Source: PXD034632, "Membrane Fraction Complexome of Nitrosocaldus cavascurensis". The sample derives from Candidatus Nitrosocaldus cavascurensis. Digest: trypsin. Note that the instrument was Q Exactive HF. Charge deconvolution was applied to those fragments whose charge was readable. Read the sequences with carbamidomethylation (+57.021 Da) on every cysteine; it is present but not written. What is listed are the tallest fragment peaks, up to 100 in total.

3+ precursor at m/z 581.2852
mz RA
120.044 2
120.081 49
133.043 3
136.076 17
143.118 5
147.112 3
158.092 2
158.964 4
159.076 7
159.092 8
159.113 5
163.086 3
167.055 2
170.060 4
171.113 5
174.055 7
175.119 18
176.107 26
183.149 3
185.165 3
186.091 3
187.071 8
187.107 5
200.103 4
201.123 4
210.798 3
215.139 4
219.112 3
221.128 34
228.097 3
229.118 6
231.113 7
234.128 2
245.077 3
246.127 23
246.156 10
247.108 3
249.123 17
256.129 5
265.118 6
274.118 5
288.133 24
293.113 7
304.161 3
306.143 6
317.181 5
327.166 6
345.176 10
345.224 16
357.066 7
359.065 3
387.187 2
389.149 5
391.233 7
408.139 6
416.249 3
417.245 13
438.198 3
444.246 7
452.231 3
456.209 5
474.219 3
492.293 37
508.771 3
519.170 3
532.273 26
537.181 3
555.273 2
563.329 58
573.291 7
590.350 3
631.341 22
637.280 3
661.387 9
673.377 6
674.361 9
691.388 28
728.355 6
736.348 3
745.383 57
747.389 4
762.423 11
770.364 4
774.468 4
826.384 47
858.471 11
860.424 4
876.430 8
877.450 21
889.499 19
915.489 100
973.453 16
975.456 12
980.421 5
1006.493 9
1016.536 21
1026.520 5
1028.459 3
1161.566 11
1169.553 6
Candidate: VSSAVEYEDAQAFVAR (prob. 99%)
Modified residues: none | Elemental formula: C76H116N20O27 | Calculated monoisotopic mass: 1740.8319 Da | Backbone bonds with an ion: 13 of 15
Annotation: y5 at 563.329, imm. F at 120.081, y4 at 492.293, y6 at 691.388, y8 at 877.450, y1 at 175.119, imm. Y at 136.076, y3 at 345.224, y7 at 762.423, b4 at 345.176, y2 at 246.156, y6-NH3 at 674.361, y9 at 1006.493, b5 at 444.246, b6 at 573.291, b4-H2O at 327.166, int YED at 408.139, y10 at 1169.553, b2 at 187.107, b9 at 980.421, a4 at 317.181, a2 at 159.113, b3-H2O at 256.129, y8-NH3 at 860.424, b7 at 736.348, int EYED at 537.181, a5 at 416.249, int SAVE at 387.187, y1-NH3 at 158.092, b6-H2O at 555.273